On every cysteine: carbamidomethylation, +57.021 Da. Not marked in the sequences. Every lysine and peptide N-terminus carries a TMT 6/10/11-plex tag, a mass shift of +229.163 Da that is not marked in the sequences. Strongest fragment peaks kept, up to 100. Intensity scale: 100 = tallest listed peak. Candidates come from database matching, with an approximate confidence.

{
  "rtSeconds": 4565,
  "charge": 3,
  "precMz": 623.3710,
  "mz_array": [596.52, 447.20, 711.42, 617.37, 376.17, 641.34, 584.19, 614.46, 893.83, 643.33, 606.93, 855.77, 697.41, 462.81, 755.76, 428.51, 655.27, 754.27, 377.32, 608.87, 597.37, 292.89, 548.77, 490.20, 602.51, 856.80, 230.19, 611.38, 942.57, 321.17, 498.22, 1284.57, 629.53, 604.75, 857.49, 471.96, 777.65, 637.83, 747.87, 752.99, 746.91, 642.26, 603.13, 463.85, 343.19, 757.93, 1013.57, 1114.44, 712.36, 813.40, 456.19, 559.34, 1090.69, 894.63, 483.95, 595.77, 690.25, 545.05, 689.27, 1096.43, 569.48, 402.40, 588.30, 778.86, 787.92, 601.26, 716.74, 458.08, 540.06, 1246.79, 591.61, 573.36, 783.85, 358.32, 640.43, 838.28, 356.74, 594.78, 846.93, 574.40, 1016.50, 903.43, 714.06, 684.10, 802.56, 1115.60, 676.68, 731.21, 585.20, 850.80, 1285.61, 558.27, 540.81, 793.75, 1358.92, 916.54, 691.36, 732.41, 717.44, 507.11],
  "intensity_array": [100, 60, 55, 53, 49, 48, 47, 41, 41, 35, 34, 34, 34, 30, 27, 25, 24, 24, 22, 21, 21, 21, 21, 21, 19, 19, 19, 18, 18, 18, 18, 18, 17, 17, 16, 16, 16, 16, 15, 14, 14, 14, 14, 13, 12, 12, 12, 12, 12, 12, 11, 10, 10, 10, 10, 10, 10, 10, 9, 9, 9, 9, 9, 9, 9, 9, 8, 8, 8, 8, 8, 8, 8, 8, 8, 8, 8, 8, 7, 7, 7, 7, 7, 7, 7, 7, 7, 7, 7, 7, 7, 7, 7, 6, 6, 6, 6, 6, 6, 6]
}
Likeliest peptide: QLLAGTEATLGHAK 99%
Monoisotopic mass: 1867.0933 Da | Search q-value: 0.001 | Measured neutral mass: 1867.091 Da | Cleavage: one end was not made by the enzyme | Stretches of unproven order: L2-A4, G5-T6, G11-H12
Labelled peaks: y1 = 376.17, y2 = 447.20, y4 = 641.34, y4 2+ = 321.17, y5 = 754.27, y10 2+ = 606.93, y13 2+ = 755.76, b4 = 655.27, b6 = 813.40, b7 = 942.57, b7 2+ = 471.96, b8 = 1013.57, b8 2+ = 507.11, b9 = 1114.44, b10 2+ = 614.46, b12 2+ = 711.42, b7-H2O 2+ = 462.81, b9-H2O 2+ = 548.77, y3 or b3 = 584.19, y11 2+ or b11 2+ = 643.33, b13 2+ or y13-H2O 2+ = 746.91, y11 or b11 = 1284.57, prec-H2O 3+ = 617.37, y4 13C = 642.26, b9 13C = 1115.60

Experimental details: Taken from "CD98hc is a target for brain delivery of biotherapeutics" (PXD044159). The analysed material came from Homo sapiens. The digestion used trypsin. Acquired on Orbitrap Fusion with CID. The fragment scans are low resolution (about ±0.5 m/z).